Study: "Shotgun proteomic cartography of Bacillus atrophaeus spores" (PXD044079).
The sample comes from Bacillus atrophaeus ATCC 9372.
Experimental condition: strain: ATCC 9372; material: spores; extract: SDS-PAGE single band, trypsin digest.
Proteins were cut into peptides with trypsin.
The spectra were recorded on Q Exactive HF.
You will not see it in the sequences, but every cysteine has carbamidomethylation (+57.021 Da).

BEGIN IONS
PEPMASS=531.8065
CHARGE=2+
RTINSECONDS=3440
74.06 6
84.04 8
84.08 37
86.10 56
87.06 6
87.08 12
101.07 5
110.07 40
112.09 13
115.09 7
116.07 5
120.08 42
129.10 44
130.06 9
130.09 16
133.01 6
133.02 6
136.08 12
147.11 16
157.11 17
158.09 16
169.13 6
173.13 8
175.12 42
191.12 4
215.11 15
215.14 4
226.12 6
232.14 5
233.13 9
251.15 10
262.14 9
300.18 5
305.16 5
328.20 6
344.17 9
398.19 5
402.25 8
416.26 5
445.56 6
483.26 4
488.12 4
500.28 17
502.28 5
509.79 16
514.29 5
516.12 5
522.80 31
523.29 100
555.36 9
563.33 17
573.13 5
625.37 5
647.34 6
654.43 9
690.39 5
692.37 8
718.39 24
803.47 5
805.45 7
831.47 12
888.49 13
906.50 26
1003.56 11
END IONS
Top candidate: RTIEFAIGR (almost certain, 99%)
Theoretical neutral mass: 1061.5982 Da
Precursor error: +0.3 ppm
Explained intensity: 57%
Order taken from the database: none
Peak annotations: imm T at 74.06, imm E-H2O at 84.04, imm L/I at 86.10, imm R-NH3 at 112.09, imm F at 120.08, y1-H2O at 157.11, y1-NH3 at 158.09, y1 at 175.12, y2-NH3 at 215.11, y2 at 232.14, y3-NH3 at 328.20, y4 at 416.26, b4-NH3 at 483.26, b4 at 500.28, precursor-H2O²⁺ at 522.80, precursor-NH3²⁺ at 523.29, y5 at 563.33, b5 at 647.34, a6 at 690.39, y6 at 692.37, b6 at 718.39, a7 at 803.47, y7 at 805.45, b7 at 831.47, b8 at 888.49, y8 at 906.50